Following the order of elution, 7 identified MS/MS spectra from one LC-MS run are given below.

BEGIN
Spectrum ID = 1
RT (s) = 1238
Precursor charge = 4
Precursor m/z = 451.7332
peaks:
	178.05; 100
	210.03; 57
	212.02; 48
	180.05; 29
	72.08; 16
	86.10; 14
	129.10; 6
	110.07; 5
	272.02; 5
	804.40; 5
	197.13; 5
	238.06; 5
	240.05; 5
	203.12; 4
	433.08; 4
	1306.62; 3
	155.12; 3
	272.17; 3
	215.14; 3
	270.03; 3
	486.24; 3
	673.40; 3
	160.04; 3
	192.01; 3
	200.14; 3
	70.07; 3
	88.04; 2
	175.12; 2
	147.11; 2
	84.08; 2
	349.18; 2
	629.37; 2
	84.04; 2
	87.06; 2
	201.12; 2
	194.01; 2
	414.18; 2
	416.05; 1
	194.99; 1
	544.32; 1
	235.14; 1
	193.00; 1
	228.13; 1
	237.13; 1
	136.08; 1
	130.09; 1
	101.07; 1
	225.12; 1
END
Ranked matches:
1. ELGVVHNQDVNLHSSR, highly likely, 90%
Molecular formula: C75H122N26O26
Error: +0.7 ppm
Neutral mass: 1802.904 Da
Residues whose order the peaks leave open: E1-V5, H6-L12
Assignments: 72.08 is imm V, 84.04 is imm E-H2O, 86.10 is imm L/I, 87.06 is imm N, 88.04 is imm D, 101.07 is imm Q, 110.07 is imm H, 175.12 is y1+, 215.14 is a2+, 225.12 is b2-H2O+, 349.18 is y3+, 486.24 is y4+, 1306.62 is y11+

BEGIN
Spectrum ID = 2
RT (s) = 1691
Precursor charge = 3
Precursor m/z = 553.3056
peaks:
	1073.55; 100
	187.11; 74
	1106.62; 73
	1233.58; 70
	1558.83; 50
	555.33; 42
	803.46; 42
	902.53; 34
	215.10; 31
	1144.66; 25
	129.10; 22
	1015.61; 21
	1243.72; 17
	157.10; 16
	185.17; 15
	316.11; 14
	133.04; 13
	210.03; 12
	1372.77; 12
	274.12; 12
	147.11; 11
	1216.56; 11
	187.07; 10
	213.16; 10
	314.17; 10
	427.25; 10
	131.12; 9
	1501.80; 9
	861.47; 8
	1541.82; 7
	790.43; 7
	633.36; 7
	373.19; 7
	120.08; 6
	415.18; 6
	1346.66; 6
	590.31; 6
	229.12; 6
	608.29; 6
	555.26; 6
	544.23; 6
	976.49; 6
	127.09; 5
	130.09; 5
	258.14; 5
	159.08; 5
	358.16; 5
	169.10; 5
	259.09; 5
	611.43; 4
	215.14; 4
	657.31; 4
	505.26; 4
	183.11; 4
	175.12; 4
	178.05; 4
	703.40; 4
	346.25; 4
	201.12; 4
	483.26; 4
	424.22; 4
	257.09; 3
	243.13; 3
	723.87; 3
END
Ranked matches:
1. VGEEVEIVGIKETQK, almost certain, 99%
Molecular formula: C72H124N18O26
Error: +0.9 ppm
Neutral mass: 1656.895 Da
Residues whose order the peaks leave open: G9-I10, E12-Q14
Assignments: 129.10 is a2+, 130.09 is y1-NH3+, 147.11 is y1+, 157.10 is b2+, 258.14 is a3+, 316.11 is GEE internal, 358.16 is EEV internal, 415.18 is b4+, 505.26 is y4+, 633.36 is y5+, 803.46 is y7+, 902.53 is y8+, 1015.61 is y9+, 1144.66 is y10+, 1243.72 is y11+, 1372.77 is y12+, 1501.80 is y13+, 1558.83 is y14+

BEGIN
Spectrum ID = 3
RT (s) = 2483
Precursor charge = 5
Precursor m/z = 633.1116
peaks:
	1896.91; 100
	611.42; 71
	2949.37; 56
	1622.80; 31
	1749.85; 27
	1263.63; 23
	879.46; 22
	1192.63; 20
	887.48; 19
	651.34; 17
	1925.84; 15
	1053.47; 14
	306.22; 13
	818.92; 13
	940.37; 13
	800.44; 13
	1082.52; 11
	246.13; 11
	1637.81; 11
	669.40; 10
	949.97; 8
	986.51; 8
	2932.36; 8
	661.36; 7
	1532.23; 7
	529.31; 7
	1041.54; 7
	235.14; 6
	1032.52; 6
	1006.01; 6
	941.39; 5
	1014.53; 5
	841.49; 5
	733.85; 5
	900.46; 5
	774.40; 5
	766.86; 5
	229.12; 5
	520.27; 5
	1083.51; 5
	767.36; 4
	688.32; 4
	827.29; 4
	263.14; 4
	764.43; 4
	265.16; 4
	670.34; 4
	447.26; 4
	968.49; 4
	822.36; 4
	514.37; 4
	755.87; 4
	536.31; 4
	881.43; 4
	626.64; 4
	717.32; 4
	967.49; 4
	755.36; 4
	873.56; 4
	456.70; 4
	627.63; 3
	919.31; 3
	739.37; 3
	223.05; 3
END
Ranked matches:
1. VLAEMGHGDEIIFSDAHFPAHSMGPQVIR, highly likely, 90%
Molecular formula: C140H213N39O41S2
Error: -0.2 ppm
Neutral mass: 3160.522 Da
Residues whose order the peaks leave open: V1-L2, A3-I12, S14-D15, A16-H17, P19-H21, G24-R29
Assignments: 661.36 is y12-H2O++, 669.40 is y6+, 670.34 is y12++, 774.40 is y14++, 800.44 is y7+, 887.48 is y8+, 1192.63 is y11+, 1749.85 is y16+, 1896.91 is y17+, 2932.36 is y27-NH3+, 2949.37 is y27+

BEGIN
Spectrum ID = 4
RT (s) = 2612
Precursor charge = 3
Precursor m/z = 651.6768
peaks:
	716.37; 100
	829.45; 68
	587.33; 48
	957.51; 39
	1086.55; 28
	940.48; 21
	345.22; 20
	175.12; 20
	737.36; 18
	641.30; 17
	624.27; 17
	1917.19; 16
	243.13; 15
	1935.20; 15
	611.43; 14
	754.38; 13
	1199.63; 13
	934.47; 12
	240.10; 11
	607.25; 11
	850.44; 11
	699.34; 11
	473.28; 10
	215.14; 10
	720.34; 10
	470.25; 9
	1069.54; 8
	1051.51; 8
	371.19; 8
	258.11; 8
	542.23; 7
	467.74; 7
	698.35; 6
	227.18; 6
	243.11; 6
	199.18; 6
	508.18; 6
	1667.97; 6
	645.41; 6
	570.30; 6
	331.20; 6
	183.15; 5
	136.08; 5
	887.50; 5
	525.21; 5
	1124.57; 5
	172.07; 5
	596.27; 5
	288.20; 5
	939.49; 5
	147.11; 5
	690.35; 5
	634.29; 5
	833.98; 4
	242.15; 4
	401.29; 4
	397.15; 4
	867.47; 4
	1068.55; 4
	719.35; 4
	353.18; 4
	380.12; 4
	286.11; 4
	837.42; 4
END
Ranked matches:
1. GNNQQVLLEQLENQGIR, almost certain, 99%
Molecular formula: C81H137N27O29
Error: +0.5 ppm
Neutral mass: 1952.009 Da
Residues whose order the peaks leave open: G1-N2
Assignments: 172.07 is b2+, 175.12 is y1+, 199.18 is LL-CO internal, 215.14 is LE-CO internal, 227.18 is LL internal, 240.10 is EQ-H2O internal, 242.15 is QL internal, 243.11 is NQ internal, 243.13 is LE internal, 258.11 is EQ internal, 286.11 is b3+, 288.20 is y2+, 345.22 is y3+, 353.18 is LEQ-H2O internal, 371.19 is LEQ internal, 397.15 is b4-NH3+, 473.28 is y4+, 525.21 is b5-NH3+, 542.23 is b5+, 570.30 is y5-NH3+, 587.33 is y5+, 624.27 is b6-NH3+, 641.30 is b6+, 698.35 is y6-H2O+, 699.34 is y6-NH3+, 716.37 is y6+, 737.36 is b7-NH3+, 754.38 is b7+, 829.45 is y7+, 850.44 is b8-NH3+, 867.47 is b8+, 939.49 is y8-H2O+, 940.48 is y8-NH3+, 957.51 is y8+, 1068.55 is y9-H2O+, 1069.54 is y9-NH3+, 1086.55 is y9+, 1124.57 is b10+, 1199.63 is y10+

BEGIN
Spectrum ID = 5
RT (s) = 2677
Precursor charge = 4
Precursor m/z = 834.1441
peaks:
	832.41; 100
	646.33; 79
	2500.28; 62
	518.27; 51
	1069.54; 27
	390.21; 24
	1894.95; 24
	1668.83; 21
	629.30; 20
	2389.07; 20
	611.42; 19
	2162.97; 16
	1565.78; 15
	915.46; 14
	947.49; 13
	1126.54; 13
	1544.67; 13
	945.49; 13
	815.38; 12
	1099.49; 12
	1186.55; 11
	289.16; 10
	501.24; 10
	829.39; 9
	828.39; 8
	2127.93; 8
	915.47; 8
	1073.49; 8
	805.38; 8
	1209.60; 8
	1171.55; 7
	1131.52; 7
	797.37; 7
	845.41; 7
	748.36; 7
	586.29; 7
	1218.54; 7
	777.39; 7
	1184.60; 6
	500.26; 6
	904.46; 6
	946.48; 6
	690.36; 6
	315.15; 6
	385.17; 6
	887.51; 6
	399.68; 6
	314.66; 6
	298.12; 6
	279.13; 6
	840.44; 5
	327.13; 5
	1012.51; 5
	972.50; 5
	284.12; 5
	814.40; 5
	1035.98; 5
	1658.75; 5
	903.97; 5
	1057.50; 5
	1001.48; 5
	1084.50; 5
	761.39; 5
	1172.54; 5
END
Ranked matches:
1. LLDQFNNPDNPYAHYTTTGPEIWQQTGGR, highly likely, 90%
Molecular formula: C148H213N41O48
Error: -0.4 ppm
Neutral mass: 3332.547 Da
Residues whose order the peaks leave open: L1-N7, P8-D9, N10-G19, P20-E21, G27-R29
Assignments: 284.12 is GPE internal, 289.16 is y3+, 314.66 is y6-H2O++, 315.15 is WQ internal, 327.13 is NPD internal, 385.17 is TGPE internal, 390.21 is y4+, 500.26 is y5-H2O+, 501.24 is y5-NH3+, 518.27 is y5+, 586.29 is y10++, 629.30 is y6-NH3+, 646.33 is y6+, 814.40 is y7-H2O+, 815.38 is y7-NH3+, 828.39 is b7-NH3+, 829.39 is b7-NH3+ M+1, 832.41 is y7+, 845.41 is b7+, 945.49 is y8+, 1057.50 is b9+, 1073.49 is b19-NH3++, 2162.97 is b19+, 2389.07 is b21+

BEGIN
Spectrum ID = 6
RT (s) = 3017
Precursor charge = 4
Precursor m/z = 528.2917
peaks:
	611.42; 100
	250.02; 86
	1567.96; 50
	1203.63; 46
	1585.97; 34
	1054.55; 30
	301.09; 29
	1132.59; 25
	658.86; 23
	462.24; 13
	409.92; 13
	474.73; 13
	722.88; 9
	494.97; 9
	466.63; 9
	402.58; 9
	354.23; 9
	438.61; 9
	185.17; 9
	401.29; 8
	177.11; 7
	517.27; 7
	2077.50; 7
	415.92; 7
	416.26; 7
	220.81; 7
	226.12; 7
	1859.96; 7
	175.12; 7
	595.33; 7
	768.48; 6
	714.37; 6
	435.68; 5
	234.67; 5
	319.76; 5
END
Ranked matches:
1. LVDPQIQLAVTRMENAVGR, highly likely, 90%
Molecular formula: C90H156N28O28S
Error: +0.6 ppm
Neutral mass: 2109.138 Da
Residues whose order the peaks leave open: L1-I6, T11-G18
Assignments: 175.12 is y1+, 185.17 is a2+, 517.27 is y9++, 658.86 is y12++, 714.37 is y13-NH3++, 722.88 is y13++, 1132.59 is y10+, 1203.63 is y11+

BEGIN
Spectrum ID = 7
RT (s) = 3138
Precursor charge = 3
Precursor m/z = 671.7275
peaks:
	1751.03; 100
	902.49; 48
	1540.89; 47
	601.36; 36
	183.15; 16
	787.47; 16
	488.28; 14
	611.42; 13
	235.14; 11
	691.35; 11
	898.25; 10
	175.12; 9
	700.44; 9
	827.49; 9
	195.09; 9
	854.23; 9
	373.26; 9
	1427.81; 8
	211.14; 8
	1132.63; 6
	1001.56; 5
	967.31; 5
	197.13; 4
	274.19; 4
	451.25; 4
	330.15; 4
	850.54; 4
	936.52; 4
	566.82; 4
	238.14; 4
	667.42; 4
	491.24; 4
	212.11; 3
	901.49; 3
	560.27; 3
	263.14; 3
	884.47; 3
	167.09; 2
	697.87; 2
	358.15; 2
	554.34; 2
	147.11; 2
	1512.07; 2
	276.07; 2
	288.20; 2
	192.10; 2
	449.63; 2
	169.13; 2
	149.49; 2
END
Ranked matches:
1. VYPIILRLGSPLSLNMAR, highly likely, 90%
Molecular formula: C92H157N25O23S
Error: +0.1 ppm
Neutral mass: 2012.161 Da
Residues whose order the peaks leave open: V1-Y2, L6-S10, P11-L12, S13-L14, N15-A17
Assignments: 175.12 is y1+, 183.15 is PI-CO internal, 211.14 is PI internal, 235.14 is a2+, 263.14 is b2+, 451.25 is y8++, 491.24 is y4+, 691.35 is y6+, 827.49 is y15++, 884.47 is y8-NH3+, 901.49 is y8+, 1427.81 is y13+, 1540.89 is y14+, 1751.03 is y16+

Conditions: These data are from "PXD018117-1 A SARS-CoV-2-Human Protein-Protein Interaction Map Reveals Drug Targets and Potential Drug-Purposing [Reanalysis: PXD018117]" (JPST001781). Affinity-purification mass spectrometry was used to map physical interactions between 26 SARS-CoV-2 proteins, used as baits, and human host proteins in cultured human cells, to find druggable host factors. Proteolytic enzyme: trypsin. Analysis was carried out on Q Exactive Plus.